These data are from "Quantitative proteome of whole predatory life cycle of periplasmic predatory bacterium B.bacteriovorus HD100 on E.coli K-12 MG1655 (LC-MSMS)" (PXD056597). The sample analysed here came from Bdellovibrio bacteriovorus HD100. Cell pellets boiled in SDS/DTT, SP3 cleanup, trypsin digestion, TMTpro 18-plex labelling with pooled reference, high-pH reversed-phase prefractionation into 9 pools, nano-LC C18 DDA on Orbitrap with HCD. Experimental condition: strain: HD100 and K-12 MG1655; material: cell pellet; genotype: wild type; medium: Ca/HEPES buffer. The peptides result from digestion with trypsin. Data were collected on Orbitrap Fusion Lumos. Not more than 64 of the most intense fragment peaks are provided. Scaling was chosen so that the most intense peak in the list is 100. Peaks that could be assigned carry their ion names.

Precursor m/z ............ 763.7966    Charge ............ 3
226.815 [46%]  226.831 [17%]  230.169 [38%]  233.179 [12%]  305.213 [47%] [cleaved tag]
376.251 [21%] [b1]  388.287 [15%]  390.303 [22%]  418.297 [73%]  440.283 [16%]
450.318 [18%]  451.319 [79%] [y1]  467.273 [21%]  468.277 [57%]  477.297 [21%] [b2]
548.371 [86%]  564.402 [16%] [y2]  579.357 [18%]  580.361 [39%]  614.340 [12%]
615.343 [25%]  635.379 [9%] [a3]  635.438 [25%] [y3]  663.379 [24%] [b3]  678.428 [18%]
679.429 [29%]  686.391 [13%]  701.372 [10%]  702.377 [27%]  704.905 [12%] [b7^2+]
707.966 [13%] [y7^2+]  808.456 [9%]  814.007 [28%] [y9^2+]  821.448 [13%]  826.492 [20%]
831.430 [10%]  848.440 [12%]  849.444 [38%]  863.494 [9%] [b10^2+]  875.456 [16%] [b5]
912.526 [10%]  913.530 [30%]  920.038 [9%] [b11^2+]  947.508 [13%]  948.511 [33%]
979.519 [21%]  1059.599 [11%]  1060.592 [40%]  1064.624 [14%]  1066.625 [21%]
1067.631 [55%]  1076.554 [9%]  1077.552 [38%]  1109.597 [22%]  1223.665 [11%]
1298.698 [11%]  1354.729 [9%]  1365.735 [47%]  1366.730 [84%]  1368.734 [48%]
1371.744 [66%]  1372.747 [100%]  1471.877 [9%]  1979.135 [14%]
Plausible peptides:
  (tmtpro)-ATWPDK(tmtpro)TFVALK(tmtpro) [0.99]
Elemental formula: C90[13C]21H176N18[15N]6O26
Error: -1.5 ppm
Explained intensity: 19%
Backbone bonds with an ion: 8 of 11
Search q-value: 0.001
Protein: Similar to cell wall-associated protein wapA (Bd0109, Q6MRH5)
Order taken from the database: P4-D5, K6-T7, F8-V9
Further peaks fit a co-eluting peptide: (tmtpro)-YFSFVEK(tmtpro) (2+, m/z 764.44): 580.361 y2 | 615.343 b2 | 679.429 y3 | 702.377 b3 | 826.492 y4 | 849.444 b4 | 913.530 y5 | 948.511 b5 | 1060.592 y6 | 1077.552 b6